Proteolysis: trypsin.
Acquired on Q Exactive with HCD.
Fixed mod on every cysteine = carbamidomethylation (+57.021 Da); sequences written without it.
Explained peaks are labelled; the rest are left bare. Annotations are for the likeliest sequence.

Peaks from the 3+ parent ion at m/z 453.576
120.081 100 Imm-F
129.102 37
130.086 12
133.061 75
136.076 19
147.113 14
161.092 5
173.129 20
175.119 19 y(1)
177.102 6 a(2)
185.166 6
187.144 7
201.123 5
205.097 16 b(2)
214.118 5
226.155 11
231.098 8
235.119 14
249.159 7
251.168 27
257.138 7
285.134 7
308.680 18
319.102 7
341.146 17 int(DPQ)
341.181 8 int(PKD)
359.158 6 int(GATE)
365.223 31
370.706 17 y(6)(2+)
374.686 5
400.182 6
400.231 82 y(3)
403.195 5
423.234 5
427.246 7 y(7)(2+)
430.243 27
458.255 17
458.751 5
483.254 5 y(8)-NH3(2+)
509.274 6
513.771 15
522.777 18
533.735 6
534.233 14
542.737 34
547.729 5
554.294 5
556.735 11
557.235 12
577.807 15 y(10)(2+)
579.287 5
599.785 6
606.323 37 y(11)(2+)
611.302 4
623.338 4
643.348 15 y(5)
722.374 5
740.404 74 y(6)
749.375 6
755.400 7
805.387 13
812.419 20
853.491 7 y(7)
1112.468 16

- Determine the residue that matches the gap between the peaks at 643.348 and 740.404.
  For a gap of 97.056, the match is proline (P), with residue mass 97.053.

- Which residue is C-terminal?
  That is arginine (R).

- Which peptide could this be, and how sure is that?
  FGATELPKDPQR, 0.90

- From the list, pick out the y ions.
  y1, y3, y5, y6, y7, y10 and y11.

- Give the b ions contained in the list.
  b2.